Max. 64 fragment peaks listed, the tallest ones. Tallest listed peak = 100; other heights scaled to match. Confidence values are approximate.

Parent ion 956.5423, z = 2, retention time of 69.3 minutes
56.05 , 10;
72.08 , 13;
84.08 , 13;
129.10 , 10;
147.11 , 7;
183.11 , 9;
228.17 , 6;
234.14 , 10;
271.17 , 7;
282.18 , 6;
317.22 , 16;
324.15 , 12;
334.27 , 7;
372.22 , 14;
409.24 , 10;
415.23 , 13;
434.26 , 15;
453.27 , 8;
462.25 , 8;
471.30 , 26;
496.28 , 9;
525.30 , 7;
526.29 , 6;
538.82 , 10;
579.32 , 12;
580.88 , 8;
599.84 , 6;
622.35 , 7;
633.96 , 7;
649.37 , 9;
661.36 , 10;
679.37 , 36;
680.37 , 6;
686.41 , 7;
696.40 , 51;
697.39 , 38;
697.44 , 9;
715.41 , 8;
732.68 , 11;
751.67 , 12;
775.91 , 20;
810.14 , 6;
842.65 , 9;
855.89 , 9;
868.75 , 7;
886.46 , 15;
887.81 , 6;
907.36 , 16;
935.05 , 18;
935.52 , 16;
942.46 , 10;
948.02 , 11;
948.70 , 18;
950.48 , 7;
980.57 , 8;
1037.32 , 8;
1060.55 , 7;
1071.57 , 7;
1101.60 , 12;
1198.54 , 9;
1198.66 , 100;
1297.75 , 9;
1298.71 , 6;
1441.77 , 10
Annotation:
1198.66,y11
696.40,b7-18
697.39,b7-17
471.30,b4
434.26,y4
372.22,TVK[Carbamyl] internal
415.23,VK[Carbamyl]GS internal
84.08,Imm-K-17
72.08,Imm-V
1101.60,y10
948.02,precursor-17^2+
234.14,y2
1441.77,y14
129.10,y1-18
649.37,y12^2+
1297.75,y12
183.11,b2-18
147.11,y1
271.17,VK[Carbamyl] internal
599.84,y11^2+
282.18,b3-18
Assignment: VTVK[Carbamyl]GSVPPETVLQTVSK
How sure: 40%

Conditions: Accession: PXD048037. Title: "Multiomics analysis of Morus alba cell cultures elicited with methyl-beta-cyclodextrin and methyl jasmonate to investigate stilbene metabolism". Sample origin: Morus alba. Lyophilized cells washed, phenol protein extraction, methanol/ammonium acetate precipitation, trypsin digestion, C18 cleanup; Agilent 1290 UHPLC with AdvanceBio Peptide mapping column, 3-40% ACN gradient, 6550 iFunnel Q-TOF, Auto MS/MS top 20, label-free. Proteins were digested with trypsin. Spectra were acquired by CID fragmentation; the instrument was 6550 iFunnel Q-TOF LC/MS.